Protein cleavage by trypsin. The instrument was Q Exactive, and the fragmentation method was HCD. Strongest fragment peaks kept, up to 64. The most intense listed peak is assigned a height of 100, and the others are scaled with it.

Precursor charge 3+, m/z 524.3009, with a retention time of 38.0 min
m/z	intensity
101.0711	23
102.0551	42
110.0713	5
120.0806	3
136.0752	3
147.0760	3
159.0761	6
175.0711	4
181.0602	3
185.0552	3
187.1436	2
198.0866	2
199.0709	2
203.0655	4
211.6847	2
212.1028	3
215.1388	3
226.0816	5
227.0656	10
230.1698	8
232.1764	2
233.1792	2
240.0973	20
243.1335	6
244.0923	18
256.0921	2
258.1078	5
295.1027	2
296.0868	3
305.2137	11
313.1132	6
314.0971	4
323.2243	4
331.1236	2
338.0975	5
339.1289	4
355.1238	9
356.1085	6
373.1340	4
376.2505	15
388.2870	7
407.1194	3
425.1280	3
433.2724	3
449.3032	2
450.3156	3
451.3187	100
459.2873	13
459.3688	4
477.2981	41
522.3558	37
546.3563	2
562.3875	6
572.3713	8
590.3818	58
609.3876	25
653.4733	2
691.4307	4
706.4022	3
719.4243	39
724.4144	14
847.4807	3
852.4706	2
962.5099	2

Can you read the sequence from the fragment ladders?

Precursor (3+) at m/z 524.3009: neutral mass 1569.881 Da.

y ladder (C-terminus first), start = water + proton (19.018):
y1 451.3187: +432.3009 = K(+304.21)
y2 522.3558: +71.0371 = A
y3 609.3876: +87.0318 = S
y4 724.4144: +115.0268 = D
y5 852.4706: +128.0562 = Q
The last y ion falls 718.42 short of MH+, which corresponds to residues left unassigned

b series (read from the N-terminus; start 1.007, a proton):
b1 376.2505: +375.2432 = A with the terminal +304.21
b2 477.2981: +101.0476 = T
b3 590.3818: +113.0837 = L/I
b4 719.4243: +129.0425 = E
b5 847.4807: +128.0564 = Q
b6 962.5099: +115.0292 = D
Subtracting water and the last b ion from MH+: 590.37 = residues left unassigned

Peptide matched to the spectrum: [+304.2071]-ATLEQDSAK[+304.2071], computed mass 1569.886 Da. These steps cannot tell L from I.

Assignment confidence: secure
Fragment assignments:
451.32,y1 +K[+304.2071]
522.36,y2 +A
609.39,y3 +S
724.41,y4 +D
852.47,y5 +Q
376.25,b1 +[+304.2071]-A
477.30,b2 +T
590.38,b3 +L
719.42,b4 +E
847.48,b5 +Q
962.51,b6 +D
706.40,y4-18
459.29,b2-18
572.37,b3-18
449.30,a2
562.39,a3
691.43,a4
159.08,int(SA)
175.07,int(DS-28)
185.06,int(DS-18)
187.14,int(TL-28)
203.07,int(DS)
215.14,int(TL)
240.10,int(EQ-18)
243.13,int(LE)
244.09,int(QD)
258.11,int(EQ)
313.11,int(QDS-18)
331.12,int(QDS)
355.12,int(EQD-18)
373.13,int(EQD)
101.07,Imm-Q
102.06,Imm-E
305.21,intact tag